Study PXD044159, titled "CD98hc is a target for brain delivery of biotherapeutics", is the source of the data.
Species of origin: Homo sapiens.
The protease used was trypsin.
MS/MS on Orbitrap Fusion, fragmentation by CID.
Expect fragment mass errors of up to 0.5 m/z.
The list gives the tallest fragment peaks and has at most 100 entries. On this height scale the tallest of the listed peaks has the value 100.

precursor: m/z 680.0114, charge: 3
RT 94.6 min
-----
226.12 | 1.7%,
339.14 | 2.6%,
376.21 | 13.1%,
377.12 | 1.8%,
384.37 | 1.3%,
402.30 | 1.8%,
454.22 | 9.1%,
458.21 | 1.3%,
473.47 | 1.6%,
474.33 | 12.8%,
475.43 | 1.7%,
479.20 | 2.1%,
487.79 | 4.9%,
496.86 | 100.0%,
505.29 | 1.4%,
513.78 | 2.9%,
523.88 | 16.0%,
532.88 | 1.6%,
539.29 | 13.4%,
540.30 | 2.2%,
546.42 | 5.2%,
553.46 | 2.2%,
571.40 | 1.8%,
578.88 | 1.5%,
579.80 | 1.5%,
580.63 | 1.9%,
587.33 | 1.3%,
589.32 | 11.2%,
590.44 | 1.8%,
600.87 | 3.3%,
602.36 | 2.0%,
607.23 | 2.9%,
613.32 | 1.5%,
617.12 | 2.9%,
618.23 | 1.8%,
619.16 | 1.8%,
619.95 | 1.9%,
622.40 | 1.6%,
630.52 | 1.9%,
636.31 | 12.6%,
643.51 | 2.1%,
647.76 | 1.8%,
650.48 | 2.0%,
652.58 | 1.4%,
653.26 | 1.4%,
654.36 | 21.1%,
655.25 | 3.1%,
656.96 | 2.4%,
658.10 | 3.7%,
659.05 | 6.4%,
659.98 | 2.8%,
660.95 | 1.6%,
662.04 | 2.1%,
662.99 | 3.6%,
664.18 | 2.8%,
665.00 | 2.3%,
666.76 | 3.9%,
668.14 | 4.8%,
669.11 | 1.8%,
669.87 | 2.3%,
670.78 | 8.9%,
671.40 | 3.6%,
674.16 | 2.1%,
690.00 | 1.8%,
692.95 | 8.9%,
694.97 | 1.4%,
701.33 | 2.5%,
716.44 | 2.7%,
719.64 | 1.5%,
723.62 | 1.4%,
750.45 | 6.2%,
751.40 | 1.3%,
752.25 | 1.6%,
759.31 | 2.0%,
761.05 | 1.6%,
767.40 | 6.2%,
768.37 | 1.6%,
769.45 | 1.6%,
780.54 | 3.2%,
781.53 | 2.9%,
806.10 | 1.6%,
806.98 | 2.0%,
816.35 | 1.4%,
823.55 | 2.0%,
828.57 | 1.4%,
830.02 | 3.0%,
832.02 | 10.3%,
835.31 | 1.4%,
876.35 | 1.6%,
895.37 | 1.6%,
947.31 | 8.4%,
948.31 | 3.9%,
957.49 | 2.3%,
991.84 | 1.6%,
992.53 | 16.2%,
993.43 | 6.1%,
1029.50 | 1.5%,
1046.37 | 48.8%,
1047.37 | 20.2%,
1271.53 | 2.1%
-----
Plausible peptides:
#1 M[Oxidation]APYQGPDAVPGALDYK[TMT6plex], 0.80
#2 MAP[Oxidation]YQGPDAVPGALDYK[TMT6plex], 0.20
Fragment matches (first sequence):
376.21 → y(1) +K[TMT6plex]
539.29 → y(2) +Y
654.36 → y(3) +D
767.40 → y(4) +L
992.53 → y(7) +PGA
496.86 → y(7)++
546.42 → y(8)++ +V
716.44 → y(12)++
780.54 → y(13)++ +Q
479.20 → b(4)
607.23 → b(5) +Q
947.31 → b(9)
474.33 → b(9)++
1046.37 → b(10) +V
523.88 → b(10)++
600.87 → b(12)++ +PG
1271.53 → b(13) +A
692.95 → b(14)++ +L
832.02 → b(16)++ +DY
589.32 → b(5)-H2O
636.31 → b(13)++ or y(3)-H2O
377.12 → y(1) M+1
540.30 → y(2) M+1
590.44 → b(5)-H2O M+1
655.25 → y(3) M+1
768.37 → y(4) M+1
948.31 → b(9) M+1
993.43 → y(7) M+1
1047.37 → b(10) M+1